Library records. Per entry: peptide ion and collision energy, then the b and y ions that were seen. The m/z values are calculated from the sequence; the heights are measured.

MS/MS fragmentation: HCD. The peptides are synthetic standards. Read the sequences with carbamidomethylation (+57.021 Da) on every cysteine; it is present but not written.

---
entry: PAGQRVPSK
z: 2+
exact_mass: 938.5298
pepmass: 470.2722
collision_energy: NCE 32
mass_to_charge: [147.113,169.097,226.119,234.145,255.643,305.177,331.198,353.703,354.177,386.227,397.219,421.746,430.266,510.278,586.367,609.347,706.399,771.447,793.432,842.484]
h: [310,360,90,70,50,120,300,60,20,80,80,150,40,160,50,240,20,839,120,999]
ann: ["y1","b2","b3","y2","b5²⁺","b6²⁺","y3","b7²⁺","b4","y7²⁺","b8²⁺","y8²⁺","y4","b5","y5","b6","b7","y7","b8","y8"]

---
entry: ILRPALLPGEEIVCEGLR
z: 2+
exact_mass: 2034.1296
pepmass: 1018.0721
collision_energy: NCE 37
mass_to_charge: [175.119,227.175,345.224,383.277,474.267,634.298,777.535,846.450,904.988,975.493,1060.651,1189.694,1258.610,1371.694,1484.778,1555.815,1652.868,1690.920]
h: [599,280,529,669,100,100,360,150,100,100,100,290,999,200,140,90,659,130]
ann: ["y1","b2","y3","b3","y4","y5","b7","y7","y16²⁺","y8","b10","b11","y11","y12","y13","y14","y15","b15"]

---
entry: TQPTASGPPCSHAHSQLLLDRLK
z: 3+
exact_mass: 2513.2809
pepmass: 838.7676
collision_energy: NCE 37
mass_to_charge: [147.113,230.114,416.298,531.325,611.867,644.409,757.493,839.446,870.577,887.973,936.499,965.010,998.636,1008.526,1044.044,1085.668,1094.568,1143.095,1222.727,1293.764,1430.823,1774.938]
h: [110,869,639,200,90,330,260,709,140,320,999,659,160,709,539,509,310,659,390,330,190,120]
ann: ["y1","b2","y3","y4","y10²⁺","y5","y6","y14²⁺","y7","y15²⁺","y16²⁺","y17²⁺","y8","y18²⁺","y19²⁺","y9","y20²⁺","y21²⁺","y10","y11","y12","y15"]